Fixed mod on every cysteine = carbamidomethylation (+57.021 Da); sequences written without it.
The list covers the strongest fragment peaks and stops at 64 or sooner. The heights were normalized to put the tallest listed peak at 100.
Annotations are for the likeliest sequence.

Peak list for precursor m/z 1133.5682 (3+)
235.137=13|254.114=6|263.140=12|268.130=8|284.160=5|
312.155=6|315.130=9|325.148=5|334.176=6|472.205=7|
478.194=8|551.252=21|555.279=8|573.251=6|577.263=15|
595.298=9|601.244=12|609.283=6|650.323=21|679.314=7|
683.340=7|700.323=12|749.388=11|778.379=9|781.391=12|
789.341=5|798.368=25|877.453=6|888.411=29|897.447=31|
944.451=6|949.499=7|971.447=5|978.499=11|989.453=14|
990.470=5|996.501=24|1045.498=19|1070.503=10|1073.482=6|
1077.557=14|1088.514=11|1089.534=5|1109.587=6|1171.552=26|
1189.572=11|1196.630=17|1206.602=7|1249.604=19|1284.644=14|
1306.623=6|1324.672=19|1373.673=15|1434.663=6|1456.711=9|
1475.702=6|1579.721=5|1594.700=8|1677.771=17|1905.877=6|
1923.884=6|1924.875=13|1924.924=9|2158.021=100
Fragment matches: {"y6+": 555.279, "y7+ +Q": 683.340, "y8+ +D": 798.368, "y9+ +V": 897.447, "y10+ +V": 996.501, "y11+ +L": 1109.587, "y12+ +S": 1196.630, "y14+ +GA": 1324.672, "y20+": 1924.924, "b2+ +VY": 263.140, "b3+ +A": 334.176, "b5+ +QD": 577.263, "b7+ +PD": 789.341, "b8+ +V": 888.411, "b9+ +T": 989.453, "b10+ +V": 1088.514, "b11+ +T": 1189.572, "b13+ +LA": 1373.673, "y10-H2O+": 978.499, "b9-H2O+": 971.447, "b10-H2O+": 1070.503, "b11-H2O+": 1171.552, "b12-H2O+": 1284.644, "b14-H2O+": 1456.711, "int PDV": 312.155, "int AQD": 315.130, "int PSSAE": 472.205, "int YAQD": 478.194, "int PSSAEE": 601.244}
Proposed sequence: VYAQDPDVTVTLATPSSAEEGASLVVDQHAVGAT
Assignment confidence: high, 90%
PTMs: none
Precursor error: +8.9 ppm
Share of listed intensity explained: 48%
Cleavages seen: 18 of 33
From protein: Calpain catalytic domain-containing protein (SMACR_04079, A0A8S8ZMG9)

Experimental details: Organism(s): Sordaria macrospora. The sample: strain: R19027 (wild type); genotype: wild type; genome: PRJNA391581; material: mycelium; time: 7 days; medium: BMM liquid medium; method: trypsin digestion, pH 8. Protease for the digest: trypsin.